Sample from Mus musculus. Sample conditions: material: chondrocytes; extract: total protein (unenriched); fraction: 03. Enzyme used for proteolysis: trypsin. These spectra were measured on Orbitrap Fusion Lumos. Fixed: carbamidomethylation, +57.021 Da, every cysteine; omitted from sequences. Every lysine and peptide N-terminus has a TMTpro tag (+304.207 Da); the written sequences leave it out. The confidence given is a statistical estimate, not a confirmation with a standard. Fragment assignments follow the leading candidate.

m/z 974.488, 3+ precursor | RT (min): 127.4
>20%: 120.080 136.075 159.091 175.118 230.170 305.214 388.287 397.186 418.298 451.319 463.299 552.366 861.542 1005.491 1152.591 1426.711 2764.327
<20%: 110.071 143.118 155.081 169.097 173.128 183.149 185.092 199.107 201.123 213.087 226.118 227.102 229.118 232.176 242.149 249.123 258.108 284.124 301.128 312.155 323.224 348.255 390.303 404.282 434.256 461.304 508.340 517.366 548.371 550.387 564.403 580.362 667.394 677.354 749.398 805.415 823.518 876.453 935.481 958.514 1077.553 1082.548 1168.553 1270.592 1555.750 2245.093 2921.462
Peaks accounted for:
ion	m/z
y1	451.319
whole tag	305.214
imm F	120.080
imm W	159.091
imm Y	136.075
y10	1426.711
b7	1005.491
a1	463.299
y11	1555.750
b5	805.415
b6	876.453
y18	2245.093
int(GEA)	258.108
b3	677.354
y5	935.481
b8	1168.553
y6	1082.548
Top candidate: WGEAGAEYVVESTGVFTTMEK plus a sodium ion in place of a proton (+21.982 Da), site not determined
How sure: fairly confident, 90%